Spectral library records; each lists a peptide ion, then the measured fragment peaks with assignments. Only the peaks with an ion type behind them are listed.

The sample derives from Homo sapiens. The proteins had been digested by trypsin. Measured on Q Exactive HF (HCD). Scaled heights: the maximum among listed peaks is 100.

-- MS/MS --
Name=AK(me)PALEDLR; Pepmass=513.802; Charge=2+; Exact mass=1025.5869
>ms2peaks
  141.102, 3 = internal-PA-CO
  158.092, 2 = y1-NH3+
  169.097, 5 = internal-PA
  175.119, 10 = y1+
  197.128, 14 = b2-NH3+
  214.155, 15 = b2+
  271.176, 2 = y2-NH3+
  282.181, 2 = internal-PAL
  288.202, 62 = y2+
  358.161, 1 = internal-LED
  403.229, 2 = y3+
  407.226, 5 = y7++
  411.223, 2 = internal-PALE
  478.280, 2 = y8++
  526.250, 10 = internal-PALED
  532.271, 2 = y4+
  645.357, 5 = y5+
  716.393, 7 = y6+
  739.398, 11 = b7+
  796.420, 2 = y7-NH3+
  813.446, 100 = y7+
Confidence in the match: good, 90%

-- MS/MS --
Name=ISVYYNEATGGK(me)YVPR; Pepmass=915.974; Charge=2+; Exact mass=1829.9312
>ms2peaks
  136.076, 45 = imm. Y
  173.129, 13 = a2+
  175.119, 32 = y1+
  183.113, 16 = b2-H2O+
  187.107, 7 = internal-SV
  201.124, 33 = b2+
  244.092, 10 = internal-NE
  255.144, 12 = y2-NH3+
  272.172, 76 = y2+
  282.182, 100 = b3-H2O+
  300.192, 25 = b3+
  327.132, 9 = internal-YY
  350.172, 15 = internal-SVY
  371.240, 19 = y3+
  435.260, 21 = a4+
  441.177, 10 = internal-YYN
  463.258, 11 = b4+
  534.302, 18 = y4+
  546.296, 11 = y10++
  603.317, 15 = y11++
  676.415, 9 = y5+
  684.847, 28 = y12++
  733.438, 13 = y6+
  766.382, 54 = y13++
  790.460, 41 = y7+
  815.914, 21 = y14++
  859.430, 20 = y15++
  859.933, 25 = y15++ 13C
  891.508, 51 = y8+
  906.964, 14 = parent-H2O++
  907.455, 21 = parent-NH3++
  962.543, 65 = y9+
  1073.579, 8 = y10-H2O+
  1091.585, 40 = y10+
  1188.593, 13 = y11-NH3+
  1205.630, 78 = y11+
  1368.690, 59 = y12+
  1531.748, 26 = y13+
Confidence in the match: good, 90%

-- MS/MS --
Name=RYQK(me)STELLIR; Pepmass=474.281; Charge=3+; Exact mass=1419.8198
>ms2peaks
  102.055, 18 = imm. E
  112.087, 16 = imm. R-NH3
  136.076, 18 = imm. Y
  157.109, 12 = y1-H2O+
  158.092, 18 = y1-NH3+
  175.119, 100 = y1+
  271.177, 12 = y2-NH3+
  287.161, 15 = b4-NH3++
  288.202, 25 = y2+
  320.172, 23 = b2+
  339.191, 16 = b5++
  401.287, 31 = y3+
  448.230, 25 = b3+
  454.235, 33 = b7++
  468.277, 52 = parent-H2O+++
  468.607, 58 = parent-NH3+++
  510.780, 25 = b8++
  514.372, 45 = y4+
  567.320, 18 = b9++
  590.341, 9 = b4+
  632.867, 14 = y10++
  643.415, 23 = y5+
  744.461, 30 = y6+
  831.493, 37 = y7+
Confidence in the match: good, 90%